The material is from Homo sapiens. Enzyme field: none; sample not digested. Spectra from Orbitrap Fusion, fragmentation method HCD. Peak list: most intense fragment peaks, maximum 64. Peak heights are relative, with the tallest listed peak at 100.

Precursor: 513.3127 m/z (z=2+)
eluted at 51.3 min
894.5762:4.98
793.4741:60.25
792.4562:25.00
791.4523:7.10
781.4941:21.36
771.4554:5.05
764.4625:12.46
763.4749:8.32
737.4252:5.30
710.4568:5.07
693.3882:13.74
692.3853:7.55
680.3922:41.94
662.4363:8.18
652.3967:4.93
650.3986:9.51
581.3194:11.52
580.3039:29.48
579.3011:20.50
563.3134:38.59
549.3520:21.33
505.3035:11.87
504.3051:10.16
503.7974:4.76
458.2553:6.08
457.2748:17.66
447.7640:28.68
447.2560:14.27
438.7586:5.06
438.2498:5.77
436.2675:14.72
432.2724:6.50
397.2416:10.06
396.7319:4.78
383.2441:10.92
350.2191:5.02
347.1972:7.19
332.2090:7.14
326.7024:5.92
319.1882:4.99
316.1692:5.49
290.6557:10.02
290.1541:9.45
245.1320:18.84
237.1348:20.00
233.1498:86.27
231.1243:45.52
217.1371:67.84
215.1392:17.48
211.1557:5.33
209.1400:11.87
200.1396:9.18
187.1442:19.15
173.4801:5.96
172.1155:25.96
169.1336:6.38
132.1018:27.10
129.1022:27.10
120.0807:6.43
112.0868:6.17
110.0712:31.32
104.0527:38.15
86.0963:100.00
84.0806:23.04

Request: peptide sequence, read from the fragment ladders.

Precursor at m/z 513.3127 and 2+, hence neutral mass 1024.611 Da.

Reading the y ions from the C-terminus, with water plus a proton (19.018) as the start:
y1 132.1018: +113.0840 = L/I
y2 233.1498: +101.0480 = T
y 710.4568: +477.3070 = a gap of unknown composition
y 781.4941: +71.0373 = A
y 894.5762: +113.0821 = L/I
From the last y ion up to MH+: 131.04 = M

Starting from a proton (1.007), the b series reads from the N-terminus:
b2 245.1320: +244.1247 = possibly F + P, or L/I + M
b3 316.1692: +71.0372 = A
b5 581.3194: +265.1502 = possibly H + K
b6 680.3922: +99.0728 = V
b7 793.4741: +113.0819 = L/I
From: last b ion; to: whole peptide (MH+ - H2O); difference: 214.13 = possibly L/I + T

These steps get as far as MLA[gap 265.1502]VLTL, leaving the gaps open. L stands for leucine or isoleucine, which have the same mass.

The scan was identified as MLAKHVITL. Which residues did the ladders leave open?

KH weighs 265.154, for the gap of 265.1502.
The peptide's calculated mass is 1024.610 Da.

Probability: 99%
Peak assignments:
84.08  Imm-K-NH3
86.10  Imm-L/I
104.05  Imm-M
110.07  Imm-H
132.10  y1
200.14  internal AK
209.14  internal HV-CO
215.14  y2-H2O
217.14  a2
233.15  y2
237.13  internal HV
245.13  b2
316.17  b3
350.22  internal HVI
397.24  b7++
436.27  internal AKHV
438.76  b8-H2O++
447.76  b8++
504.31  prec-H2O++
563.31  b5-H2O
581.32  b5
652.40  a6
680.39  b6
710.46  y6
764.46  y7-NH3
781.49  y7
793.47  b7
894.58  y8